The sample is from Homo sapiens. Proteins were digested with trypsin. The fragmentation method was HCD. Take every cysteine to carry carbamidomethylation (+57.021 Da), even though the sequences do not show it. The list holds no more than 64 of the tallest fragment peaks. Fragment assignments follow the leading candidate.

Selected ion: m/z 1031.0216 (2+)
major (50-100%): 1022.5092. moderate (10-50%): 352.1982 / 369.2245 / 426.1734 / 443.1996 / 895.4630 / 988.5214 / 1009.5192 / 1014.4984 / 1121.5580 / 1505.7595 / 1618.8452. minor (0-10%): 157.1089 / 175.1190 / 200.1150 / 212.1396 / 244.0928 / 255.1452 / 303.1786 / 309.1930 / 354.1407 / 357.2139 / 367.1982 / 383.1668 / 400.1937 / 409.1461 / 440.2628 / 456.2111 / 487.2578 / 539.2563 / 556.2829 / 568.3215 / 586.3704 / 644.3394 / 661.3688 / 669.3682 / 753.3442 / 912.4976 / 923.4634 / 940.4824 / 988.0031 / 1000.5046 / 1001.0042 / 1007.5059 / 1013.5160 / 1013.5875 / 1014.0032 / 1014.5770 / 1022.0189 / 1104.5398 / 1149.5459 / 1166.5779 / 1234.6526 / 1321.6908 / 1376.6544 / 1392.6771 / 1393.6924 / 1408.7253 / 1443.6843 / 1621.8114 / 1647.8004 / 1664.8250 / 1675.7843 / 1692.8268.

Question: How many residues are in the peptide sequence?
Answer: 18 residues long.

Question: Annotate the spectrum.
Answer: 175.1190 is y1 +R, 369.2245 is y3 +PP, 440.2628 is y4 +A, 568.3215 is y5 +Q, 669.3682 is y6 +T, 895.4630 is y8 +PE, 1121.5580 is y10 +PE, 1234.6526 is y11 +L, 1321.6908 is y12 +S, 1505.7595 is y14 +PS, 1618.8452 is y15 +L, 200.1150 is b1 +(+43.01)-R, 443.1996 is b3 +QD, 556.2829 is b4 +L, 940.4824 is b8, 1166.5779 is b10 +PE, 1392.6771 is b12 +PE, 1692.8268 is b15 +TQA, 157.1089 is y1-H2O, 255.1452 is y2-NH3, 352.1982 is y3-NH3, 1104.5398 is y10-NH3, 426.1734 is b3-NH3, 539.2563 is b4-NH3, 923.4634 is b8-NH3, 1149.5459 is b10-NH3, 1675.7843 is b15-NH3, 1664.8250 is a15, 1022.0189 is prec-H2O²⁺, 1022.5092 is prec-NH3²⁺, 244.0928 is int. QD, 456.2111 is int. PETQ, 1393.6924 is b12 M+1

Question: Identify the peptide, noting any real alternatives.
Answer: (+43.01)-RQDLPSSLPEPETQAPPR, probability 0.99

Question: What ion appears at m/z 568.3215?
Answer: m/z: 568.3215 | Ion: y5 | Description: the last 5 residues (QAPPR), charge 1+